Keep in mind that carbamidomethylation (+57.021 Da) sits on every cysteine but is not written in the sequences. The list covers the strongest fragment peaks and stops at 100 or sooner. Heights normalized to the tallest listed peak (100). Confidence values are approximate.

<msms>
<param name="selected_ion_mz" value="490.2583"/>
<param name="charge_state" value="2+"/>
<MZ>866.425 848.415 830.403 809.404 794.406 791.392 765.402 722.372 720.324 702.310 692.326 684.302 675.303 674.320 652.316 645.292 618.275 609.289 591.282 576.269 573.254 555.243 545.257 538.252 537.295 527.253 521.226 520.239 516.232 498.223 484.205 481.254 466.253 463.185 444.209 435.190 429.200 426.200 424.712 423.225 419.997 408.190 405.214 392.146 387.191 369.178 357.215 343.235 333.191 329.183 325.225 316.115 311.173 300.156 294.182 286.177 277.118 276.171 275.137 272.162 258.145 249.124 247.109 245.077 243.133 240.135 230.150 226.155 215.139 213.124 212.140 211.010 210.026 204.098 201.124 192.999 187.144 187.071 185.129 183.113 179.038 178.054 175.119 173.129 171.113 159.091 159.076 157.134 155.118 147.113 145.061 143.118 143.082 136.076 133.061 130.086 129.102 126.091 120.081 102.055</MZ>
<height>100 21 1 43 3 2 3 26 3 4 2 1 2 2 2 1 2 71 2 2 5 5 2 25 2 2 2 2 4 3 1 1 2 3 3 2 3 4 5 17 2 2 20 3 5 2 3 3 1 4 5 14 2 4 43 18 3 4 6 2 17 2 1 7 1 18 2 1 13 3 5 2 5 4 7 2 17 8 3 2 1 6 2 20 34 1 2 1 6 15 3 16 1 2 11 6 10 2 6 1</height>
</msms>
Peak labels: 147.113 -> y1 | 294.182 -> y2 | 423.225 -> y3 | 538.252 -> y4 | 609.289 -> y5 | 722.372 -> y6 | 809.404 -> y7 | 866.425 -> y8 | 171.113 -> b2 | 258.145 -> b3 | 129.102 -> y1-H2O | 130.086 -> y1-NH3 | 276.171 -> y2-H2O | 405.214 -> y3-H2O | 520.239 -> y4-H2O | 521.226 -> y4-NH3 | 591.282 -> y5-H2O | 791.392 -> y7-H2O | 848.415 -> y8-H2O | 424.712 -> y8-H2O++ | 240.135 -> b3-H2O | 143.118 -> a2 | 230.150 -> a3 | 481.254 -> p-H2O++ | 145.061 -> internal-GS | 157.134 -> internal-LA-CO | 159.076 -> internal-AD-CO | 173.129 -> internal-SL-CO | 183.113 -> internal-SL-H2O | 185.129 -> internal-LA | 187.071 -> internal-AD | 201.124 -> internal-SL | 245.077 -> internal-DE | 249.124 -> internal-EF-CO | 272.162 -> internal-SLA | 277.118 -> internal-EF | 300.156 -> internal-LAD | 316.115 -> internal-ADE | 329.183 -> internal-GSLA | 387.191 -> internal-SLAD | 392.146 -> internal-DEF | 429.200 -> internal-LADE | 463.185 -> internal-ADEF | 102.055 -> immonium E | 120.081 -> immonium F
Peptide: LGSLADEFK
Posterior probability: 99%
Mods: none | Calculated mass: 978.5022 Da | Protein match: X-ray repair cross-complementing protein 6 (Xrcc6, P23475) | Organism: Mus musculus

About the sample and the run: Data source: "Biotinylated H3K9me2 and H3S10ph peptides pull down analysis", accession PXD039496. The sample is from Mus musculus. Conditions of this sample: strain: EGFP-SSC cell line; material: spermatogonial stem cell lysate; time: 48 h differentiation co-culture; extract: biotin-streptavidin peptide pull-down, on-bead digest. The peptides result from digestion with trypsin. Instrument of acquisition: Orbitrap Fusion Lumos. Where isotope peaks gave a fragment's charge, it was converted to its singly charged m/z.